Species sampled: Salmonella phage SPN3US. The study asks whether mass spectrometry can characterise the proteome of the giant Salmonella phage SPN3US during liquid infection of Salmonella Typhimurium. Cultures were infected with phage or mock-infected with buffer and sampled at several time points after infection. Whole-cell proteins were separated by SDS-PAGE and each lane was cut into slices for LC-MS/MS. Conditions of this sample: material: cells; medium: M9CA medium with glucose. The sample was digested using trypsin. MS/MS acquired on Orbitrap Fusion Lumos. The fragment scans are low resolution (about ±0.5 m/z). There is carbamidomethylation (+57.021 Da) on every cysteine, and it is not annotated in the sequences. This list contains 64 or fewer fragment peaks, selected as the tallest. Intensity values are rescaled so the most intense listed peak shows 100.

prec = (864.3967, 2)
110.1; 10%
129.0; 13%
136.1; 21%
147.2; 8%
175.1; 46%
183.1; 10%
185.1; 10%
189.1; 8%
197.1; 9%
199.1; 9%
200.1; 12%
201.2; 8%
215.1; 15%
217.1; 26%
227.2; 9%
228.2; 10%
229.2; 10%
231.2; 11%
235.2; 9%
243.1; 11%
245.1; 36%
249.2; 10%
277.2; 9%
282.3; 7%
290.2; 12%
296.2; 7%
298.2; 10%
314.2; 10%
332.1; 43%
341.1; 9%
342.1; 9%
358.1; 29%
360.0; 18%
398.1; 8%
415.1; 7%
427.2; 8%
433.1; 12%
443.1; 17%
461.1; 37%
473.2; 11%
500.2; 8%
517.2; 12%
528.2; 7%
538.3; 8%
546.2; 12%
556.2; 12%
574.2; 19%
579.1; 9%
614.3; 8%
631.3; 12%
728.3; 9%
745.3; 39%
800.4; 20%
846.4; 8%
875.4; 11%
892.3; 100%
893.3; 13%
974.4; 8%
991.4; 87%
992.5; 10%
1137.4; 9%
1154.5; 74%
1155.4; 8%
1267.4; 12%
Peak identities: y1 +R (175.1), y2 +D (290.2), y4 +NL (517.2), y5 +N (631.3), y6 +N (745.3), y7 +F (892.3), y8 +V (991.4), y9 +Y (1154.5), b2 +TD (217.1), b3 +D (332.1), b4 +E (461.1), b5 +L (574.2), y4-NH3 (500.2), y5-NH3 (614.3), y6-NH3 (728.3), y8-NH3 (974.4), y9-NH3 (1137.4), b4-H2O (443.1), b5-H2O (556.2), a2 (189.1), a4 (433.1), a5 (546.2), Imm-Y (136.1), y7 isotope (893.3), y8 isotope (992.5), y9 isotope (1155.4)
Peptide: TDDELYVFNNNLDR (prob. 99%)
Precursor error: -0.6 ppm
Backbone bonds with an ion: 11 of 13
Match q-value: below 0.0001
Measured neutral mass: 1726.779 Da
Residues the ladder does not order: T1-D2, N11-L12